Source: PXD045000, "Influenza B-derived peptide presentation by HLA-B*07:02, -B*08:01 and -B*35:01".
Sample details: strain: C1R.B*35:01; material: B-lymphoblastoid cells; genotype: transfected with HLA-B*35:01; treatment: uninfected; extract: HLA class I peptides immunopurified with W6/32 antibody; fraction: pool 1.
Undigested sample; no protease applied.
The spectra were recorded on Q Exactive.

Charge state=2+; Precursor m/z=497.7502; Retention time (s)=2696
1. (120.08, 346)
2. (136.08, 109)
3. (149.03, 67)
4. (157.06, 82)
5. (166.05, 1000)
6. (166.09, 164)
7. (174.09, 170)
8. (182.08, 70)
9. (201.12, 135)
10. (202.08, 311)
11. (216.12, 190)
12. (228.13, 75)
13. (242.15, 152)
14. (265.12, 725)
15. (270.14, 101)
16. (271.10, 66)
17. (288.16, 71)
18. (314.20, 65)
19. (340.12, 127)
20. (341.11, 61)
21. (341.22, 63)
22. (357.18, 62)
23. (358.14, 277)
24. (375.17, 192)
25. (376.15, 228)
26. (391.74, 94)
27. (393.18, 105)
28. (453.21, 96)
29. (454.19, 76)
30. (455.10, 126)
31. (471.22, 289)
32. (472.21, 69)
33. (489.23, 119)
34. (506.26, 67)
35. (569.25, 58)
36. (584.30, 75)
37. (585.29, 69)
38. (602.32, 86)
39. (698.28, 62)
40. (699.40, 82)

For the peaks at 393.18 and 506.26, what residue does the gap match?
Gap 113.08: leucine or isoleucine (L/I), residue mass 113.08.

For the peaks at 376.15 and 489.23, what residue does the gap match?
gap=113.08; residue=leucine or isoleucine (L/I); residue mass=113.08

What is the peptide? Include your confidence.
{"NSSSIIQVM(ox)": "secure, 99%"}

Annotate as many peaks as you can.
y1	166.05
y2	265.12
y3	393.18
y4	506.26
b2	202.08
b4	376.15
b5	489.23
b6	602.32
y2-CH4SO	201.12
y3-H2O	375.17
b3-H2O	271.10
b4-H2O	358.14
b5-H2O	471.22
b6-H2O	584.30
b6-NH3	585.29
a2	174.09
internal QV	228.13
internal IQ	242.15
internal SSI-H2O	270.14
internal SSI	288.16
internal IQV	341.22

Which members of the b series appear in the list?
b2, b4, b5 and b6.